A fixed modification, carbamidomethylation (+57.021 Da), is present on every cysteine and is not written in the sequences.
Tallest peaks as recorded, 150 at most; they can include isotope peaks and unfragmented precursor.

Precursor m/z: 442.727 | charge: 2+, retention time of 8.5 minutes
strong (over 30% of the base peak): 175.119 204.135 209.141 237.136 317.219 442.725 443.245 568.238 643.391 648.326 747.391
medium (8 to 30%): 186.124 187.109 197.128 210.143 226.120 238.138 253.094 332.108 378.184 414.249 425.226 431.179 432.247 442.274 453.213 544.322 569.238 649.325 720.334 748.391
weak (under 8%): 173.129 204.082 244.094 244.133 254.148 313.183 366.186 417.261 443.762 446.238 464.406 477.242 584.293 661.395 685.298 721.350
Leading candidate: HVSEDLGK
ID confidence: near certain, 99%
Next best: none
Explained intensity: 61% | Bonds covered: 5 of 7 | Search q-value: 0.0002 | Order not shown by the fragments: S3-E4, G7-K8
Fragment matches: a2 = 209.141; b2 = 237.136; y2 = 204.135; b5 = 568.238; y6 = 648.326; y7 = 747.391; y3 = 317.219; internal-SED = 332.108; y4 = 432.247; y2-H2O = 186.124; b5 M+1 = 569.238; y6 M+1 = 649.325; b7-H2O = 720.334; b4 = 453.213; y7 M+1 = 748.391; internal-VSED = 431.179; a2 M+1 = 210.143; y2-NH3 = 187.109; b2 M+1 = 238.138

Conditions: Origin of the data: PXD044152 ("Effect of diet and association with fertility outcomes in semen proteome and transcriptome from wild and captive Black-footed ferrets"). The origin of the sample is Mustela nigripes. Conditions of this sample: material: semen (pooled by diet group); method: C18 nanoLC 60 min, Orbitrap Exploris 480, data-dependent acquisition. The proteins were cleaved with trypsin.